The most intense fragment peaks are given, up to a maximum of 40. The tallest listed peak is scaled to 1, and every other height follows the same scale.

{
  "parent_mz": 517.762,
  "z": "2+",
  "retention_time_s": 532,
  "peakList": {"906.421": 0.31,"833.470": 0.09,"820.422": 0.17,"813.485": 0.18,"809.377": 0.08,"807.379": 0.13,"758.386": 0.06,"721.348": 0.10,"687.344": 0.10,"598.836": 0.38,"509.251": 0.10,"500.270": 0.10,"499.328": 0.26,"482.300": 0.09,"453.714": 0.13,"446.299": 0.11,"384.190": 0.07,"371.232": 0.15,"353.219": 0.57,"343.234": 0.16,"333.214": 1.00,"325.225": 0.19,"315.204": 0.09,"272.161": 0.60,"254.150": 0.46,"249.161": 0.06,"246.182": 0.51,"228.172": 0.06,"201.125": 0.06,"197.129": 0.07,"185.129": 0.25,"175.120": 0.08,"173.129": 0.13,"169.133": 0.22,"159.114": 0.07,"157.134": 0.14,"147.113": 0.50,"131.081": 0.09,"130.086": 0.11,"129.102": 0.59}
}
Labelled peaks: {"147.113": "y1 +K", "809.377": "y7", "906.421": "y8 +P", "453.714": "y8^2+", "129.102": "y1-H2O", "130.086": "y1-NH3", "509.251": "parent-NH3^2+"}
Putative IDs: {"KPEGAEFEK": 0.90}
Modified residues: none | Calculated monoisotopic mass: 1033.5080 Da | Matched intensity: 21% | Bonds covered: 3 of 8 | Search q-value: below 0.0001 | Protein match: Lactaldehyde dehydrogenase (Celly_0411, F0RIC0) | Protein positions: 356-364 | Organism: Cellulophaga lytica | Precursor neutral mass: 1033.509 Da | Order taken from the database: E3-E8

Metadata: Organisms in this study: Cellulophaga lytica and Pseudosulfitobacter pseudonitzschiae. Proteolytic enzyme: trypsin. MS/MS on Orbitrap Exploris 480, fragmentation by HCD.